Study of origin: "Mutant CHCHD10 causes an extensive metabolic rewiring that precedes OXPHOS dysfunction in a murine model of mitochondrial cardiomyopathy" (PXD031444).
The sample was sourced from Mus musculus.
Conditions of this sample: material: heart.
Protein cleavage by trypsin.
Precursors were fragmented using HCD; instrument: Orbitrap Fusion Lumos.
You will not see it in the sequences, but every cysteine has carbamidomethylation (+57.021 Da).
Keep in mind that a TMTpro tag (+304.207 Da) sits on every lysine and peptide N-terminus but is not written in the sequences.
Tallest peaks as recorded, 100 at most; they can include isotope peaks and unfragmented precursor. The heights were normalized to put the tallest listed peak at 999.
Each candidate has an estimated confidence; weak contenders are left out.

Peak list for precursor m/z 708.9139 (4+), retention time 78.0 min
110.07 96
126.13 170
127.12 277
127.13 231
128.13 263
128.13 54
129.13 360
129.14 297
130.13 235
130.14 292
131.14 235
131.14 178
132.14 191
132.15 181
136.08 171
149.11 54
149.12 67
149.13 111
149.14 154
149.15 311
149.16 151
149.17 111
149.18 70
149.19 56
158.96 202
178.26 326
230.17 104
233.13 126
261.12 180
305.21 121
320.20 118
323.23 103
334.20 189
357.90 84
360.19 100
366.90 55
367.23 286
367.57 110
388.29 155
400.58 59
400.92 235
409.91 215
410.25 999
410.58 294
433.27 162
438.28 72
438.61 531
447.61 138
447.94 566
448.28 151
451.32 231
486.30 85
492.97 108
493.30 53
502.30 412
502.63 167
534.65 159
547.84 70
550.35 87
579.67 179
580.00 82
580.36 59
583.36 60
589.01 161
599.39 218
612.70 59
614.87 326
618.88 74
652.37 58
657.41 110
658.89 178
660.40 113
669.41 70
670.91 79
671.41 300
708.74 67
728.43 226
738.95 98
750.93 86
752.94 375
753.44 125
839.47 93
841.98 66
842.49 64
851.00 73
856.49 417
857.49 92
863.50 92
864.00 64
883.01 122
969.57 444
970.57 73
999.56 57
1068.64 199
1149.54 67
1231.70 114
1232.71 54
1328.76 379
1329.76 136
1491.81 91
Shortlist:
- AGPHKEIYPYVIQELRPTL 0.99
Formula: C120[13C]14H212N28[15N]4O34
Monoisotopic mass: 2831.6195 Da
Share of listed intensity explained: 66%
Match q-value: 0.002
Precursor neutral mass: 2831.626 Da
Termini: one end was not made by the enzyme
Stretches of unproven order: A1-G2, P3-H4, R16-L19
Annotated peaks: 486.30 y4, 599.39 y5, 728.43 y6, 856.49 y7, 969.57 y8, 1068.64 y9, 1231.70 y10, 1328.76 y11, 1491.81 y12, 433.27 b2, 334.20 b4^2, 550.35 b5^2, 367.23 b5^3, 614.87 b6^2, 410.25 b6^3, 671.41 b7^2, 447.94 b7^3, 752.94 b8^2, 502.30 b8^3, 534.65 b9^3, 883.01 b10^2, 589.01 b10^3, 839.47 y7-NH3, 233.13 int YP-CO, 261.12 int YP, 360.19 int PYV, 110.07 Imm-H, 136.08 Imm-Y, 305.21 whole tag, 126.13 reporter, 127.12 reporter, 127.13 reporter, 128.13 reporter, 128.13 reporter, 129.13 reporter, 129.14 reporter, 130.13 reporter, 130.14 reporter, 131.14 reporter, 131.14 reporter, 132.14 reporter, 132.15 reporter, 367.57 b5^3+i, 410.58 b6^3+i, 448.28 b7^3+i, 502.63 b8^3+i, 753.44 b8^2+i, 857.49 y7+i, 970.57 y8+i, 1232.71 y10+i, 1329.76 y11+i